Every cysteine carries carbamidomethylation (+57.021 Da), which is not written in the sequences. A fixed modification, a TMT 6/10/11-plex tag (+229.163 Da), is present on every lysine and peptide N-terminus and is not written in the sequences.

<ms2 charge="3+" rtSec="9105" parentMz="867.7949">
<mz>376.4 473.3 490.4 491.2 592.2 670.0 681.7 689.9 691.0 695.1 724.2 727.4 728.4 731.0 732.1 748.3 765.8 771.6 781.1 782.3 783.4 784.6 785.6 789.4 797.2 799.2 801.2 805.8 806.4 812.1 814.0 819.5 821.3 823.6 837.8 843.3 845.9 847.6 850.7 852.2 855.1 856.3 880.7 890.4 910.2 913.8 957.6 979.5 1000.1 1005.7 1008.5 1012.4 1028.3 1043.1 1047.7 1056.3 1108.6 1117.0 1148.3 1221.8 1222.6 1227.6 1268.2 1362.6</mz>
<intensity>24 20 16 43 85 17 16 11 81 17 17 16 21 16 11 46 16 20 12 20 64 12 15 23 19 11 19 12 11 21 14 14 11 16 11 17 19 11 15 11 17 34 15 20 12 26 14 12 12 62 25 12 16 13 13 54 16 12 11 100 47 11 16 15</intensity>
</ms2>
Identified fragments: 376.4 = y1 +K | 491.2 = y2 +N[+0.9840] | 592.2 = y3 +T | 748.3 = y5 +GV | 1008.5 = y7 +EM | 691.0 = y11^2+ | 812.1 = y13^2+ +EI | 910.2 = y15^2+ +PV | 783.4 = b4 | 979.5 = b6 +PV | 1108.6 = b7 +E | 1221.8 = b8 +I | 724.2 = b11^2+ +PAG | 797.2 = b12^2+ +F | 1005.7 = b16^2+ | 1056.3 = b17^2+ +T | 473.3 = y2-H2O | 1222.6 = b8 M+1
Top candidate: YYNIPVEIPAGFEMGVTN[+0.9840]K
Confidence: secure, 98%
Precursor mass error: +1.0 ppm
Explained intensity: 51%
Bonds covered: 10 of 18
Measured neutral mass: 2600.363 Da

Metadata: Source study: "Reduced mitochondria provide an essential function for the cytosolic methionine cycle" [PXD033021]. Sample from Paratrimastix pyriformis. Differential centrifugation fractions (9 pellets plus cytosol); SP3 trypsin digestion; TMT10plex labelling; pooled and high-pH reversed-phase fractionated into 8 fractions; nanoLC on 50 cm EASY-Spray column, Orbitrap Fusion SPS-MS3. The sample: material: cells; tmt channels: differential centrifugation subcellular fractions (LOPIT). Enzyme used for proteolysis: trypsin. The mass spectrometer used was Orbitrap Fusion, with CID as the fragmentation method. Expect fragment mass errors of up to 0.5 m/z.